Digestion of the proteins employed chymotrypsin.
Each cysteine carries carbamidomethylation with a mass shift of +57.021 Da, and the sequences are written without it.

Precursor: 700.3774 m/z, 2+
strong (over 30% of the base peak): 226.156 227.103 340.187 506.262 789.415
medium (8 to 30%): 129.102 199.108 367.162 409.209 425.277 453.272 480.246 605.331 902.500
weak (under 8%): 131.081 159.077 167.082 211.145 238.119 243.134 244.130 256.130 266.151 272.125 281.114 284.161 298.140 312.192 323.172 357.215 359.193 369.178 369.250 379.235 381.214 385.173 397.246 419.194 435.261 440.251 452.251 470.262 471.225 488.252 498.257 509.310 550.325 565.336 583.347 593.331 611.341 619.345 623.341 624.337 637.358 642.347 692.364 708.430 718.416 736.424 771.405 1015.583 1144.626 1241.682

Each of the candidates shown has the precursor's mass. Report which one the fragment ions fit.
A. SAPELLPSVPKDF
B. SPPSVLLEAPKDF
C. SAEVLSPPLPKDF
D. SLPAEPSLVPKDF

SAPELLPSVPKDF, choice A. Matches among the b and y ions: 15 for A, 4 for B, 6 for C and 7 for D.

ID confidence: confident
Peak identities: 131.081 is a2 | 159.077 is b2 | 199.108 is PE-CO internal | 211.145 is LP internal | 226.156 is PK internal | 227.103 is PE internal | 238.119 is b3-H2O | 243.134 is EL internal | 244.130 is KD internal | 256.130 is b3 | 266.151 is PSV-H2O internal | 281.114 is y2 | 284.161 is PSV internal | 298.140 is APE internal | 340.187 is PEL internal | 367.162 is b4-H2O | 381.214 is PSVP internal | 385.173 is b4 | 397.246 is LPSV internal | 409.209 is y3 | 440.251 is VPKD internal | 453.272 is PELL internal | 470.262 is a5 | 480.246 is b5-H2O | 488.252 is y4-H2O | 498.257 is b5 | 506.262 is y4 | 509.310 is PSVPK internal | 550.325 is PELLP internal | 583.347 is a6 | 593.331 is b6-H2O | 605.331 is y5 | 611.341 is b6 | 624.337 is PSVPKD internal | 637.358 is PELLPS internal | 692.364 is y6 | 771.405 is y7-H2O | 789.415 is y7 | 902.500 is y8 | 1015.583 is y9 | 1144.626 is y10 | 1241.682 is y11